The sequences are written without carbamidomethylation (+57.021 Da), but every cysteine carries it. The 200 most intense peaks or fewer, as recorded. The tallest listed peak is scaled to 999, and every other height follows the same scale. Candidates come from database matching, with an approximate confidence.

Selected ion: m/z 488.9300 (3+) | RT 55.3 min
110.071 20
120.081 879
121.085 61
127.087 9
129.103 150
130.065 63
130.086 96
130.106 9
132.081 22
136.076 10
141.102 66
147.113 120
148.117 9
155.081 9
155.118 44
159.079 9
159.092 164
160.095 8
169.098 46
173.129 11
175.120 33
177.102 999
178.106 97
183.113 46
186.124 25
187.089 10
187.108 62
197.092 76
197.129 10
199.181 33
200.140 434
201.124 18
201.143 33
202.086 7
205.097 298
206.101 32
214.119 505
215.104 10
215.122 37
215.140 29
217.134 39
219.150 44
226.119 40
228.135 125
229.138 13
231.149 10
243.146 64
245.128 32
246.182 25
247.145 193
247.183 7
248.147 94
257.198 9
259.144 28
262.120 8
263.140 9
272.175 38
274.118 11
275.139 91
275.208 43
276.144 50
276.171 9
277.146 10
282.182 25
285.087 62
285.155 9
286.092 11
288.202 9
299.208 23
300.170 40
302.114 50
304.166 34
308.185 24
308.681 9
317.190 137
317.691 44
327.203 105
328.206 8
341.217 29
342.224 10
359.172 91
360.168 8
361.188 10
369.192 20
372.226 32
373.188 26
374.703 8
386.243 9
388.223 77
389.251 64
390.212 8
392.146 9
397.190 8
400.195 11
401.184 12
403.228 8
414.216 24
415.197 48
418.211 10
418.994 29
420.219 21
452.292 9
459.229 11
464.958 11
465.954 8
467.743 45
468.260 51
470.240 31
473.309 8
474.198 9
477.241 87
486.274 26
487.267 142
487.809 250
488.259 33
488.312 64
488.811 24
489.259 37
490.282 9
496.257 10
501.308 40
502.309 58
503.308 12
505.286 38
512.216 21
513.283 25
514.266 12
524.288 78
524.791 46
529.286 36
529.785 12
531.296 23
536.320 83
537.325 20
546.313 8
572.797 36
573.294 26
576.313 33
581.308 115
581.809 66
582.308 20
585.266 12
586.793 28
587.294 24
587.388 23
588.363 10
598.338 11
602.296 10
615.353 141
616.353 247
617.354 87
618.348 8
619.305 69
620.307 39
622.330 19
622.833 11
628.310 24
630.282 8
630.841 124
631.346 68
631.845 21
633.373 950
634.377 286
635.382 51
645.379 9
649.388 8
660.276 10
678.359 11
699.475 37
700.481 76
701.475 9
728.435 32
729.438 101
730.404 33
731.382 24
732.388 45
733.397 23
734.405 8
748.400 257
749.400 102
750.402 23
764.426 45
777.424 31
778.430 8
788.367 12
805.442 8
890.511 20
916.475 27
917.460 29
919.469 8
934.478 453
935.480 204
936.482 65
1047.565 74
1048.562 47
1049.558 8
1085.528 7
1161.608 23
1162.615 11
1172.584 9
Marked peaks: 147.113 [y1 +K], 275.208 [y2 +K], 389.251 [y3 +N], 536.320 [y4 +F], 633.373 [y5 +P], 317.190 [y5²⁺], 748.400 [y6 +D], 374.703 [y6²⁺], 934.478 [y7 +W], 467.743 [y7²⁺], 1047.565 [y8 +I], 524.288 [y8²⁺], 1161.608 [y9 +N], 581.308 [y9²⁺], 630.841 [y10²⁺ +V], 205.097 [b2 +GF], 304.166 [b3 +V], 418.211 [b4 +N], 531.296 [b5 +I], 129.103 [y1-H2O], 130.086 [y1-NH3], 257.198 [y2-H2O], 372.226 [y3-NH3], 916.475 [y7-H2O], 917.460 [y7-NH3], 459.229 [y7-NH3²⁺], 572.797 [y9-NH3²⁺], 622.330 [y10-NH3²⁺], 187.089 [b2-H2O], 400.195 [b4-H2O], 401.184 [b4-NH3], 513.283 [b5-H2O], 514.266 [b5-NH3], 177.102 [a2], 276.171 [a3], 390.212 [a4], 186.124 [internal VN-CO], 200.140 [internal NI-CO], 214.119 [internal VN], 217.134 [internal PF-CO], 219.150 [internal FV-CO], 228.135 [internal NI], 243.146 [internal NK], 245.128 [internal PF], 247.145 [internal FV], 262.120 [internal FN], 272.175 [internal IW-CO], 274.118 [internal WD-CO], 300.170 [internal IW], 302.114 [internal WD], 327.203 [internal VNI], 359.172 [internal PFN], 361.188 [internal FVN], 414.216 [internal NIW], 415.197 [internal IWD], 474.198 [internal DPFN], 487.267 [internal PFNK], 120.081 [imm(F)], 159.092 [imm(W)], 121.085 [imm(F) 13C], 130.106 [y1-H2O 13C], 148.117 [y1 13C], 160.095 [imm(W) 13C], 178.106 [a2 13C], 201.143 [internal NI-CO 13C], 206.101 [b2 13C], 215.122 [internal VN 13C], 229.138 [internal NI 13C], 317.691 [y5²⁺ 13C], 328.206 [internal VNI 13C], 524.791 [y8²⁺ 13C], 537.325 [y4 13C], 573.294 [y9-NH3²⁺ 13C], 581.809 [y9²⁺ 13C], 582.308 [y9²⁺ 13C2], 622.833 [y10-NH3²⁺ 13C], 631.346 [y10²⁺ 13C], 631.845 [y10²⁺ 13C2], 634.377 [y5 13C], 635.382 [y5 13C2], 749.400 [y6 13C], 750.402 [y6 13C2], 935.480 [y7 13C], 936.482 [y7 13C2], 1048.562 [y8 13C], 1049.558 [y8 13C2], 1162.615 [y9 13C]
Suggested sequence: GFVNIWDPFNKK
Conf.: 0.90
Runners-up: nothing close
Formula: C71H101N17O17; Precursor error: +8.2 ppm; Explained intensity: 71%; Cleavages seen: 10 of 11; Order not shown by the fragments: G1-F2

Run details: Sampled organism(s): Homo sapiens. Which fragmentation method? HCD.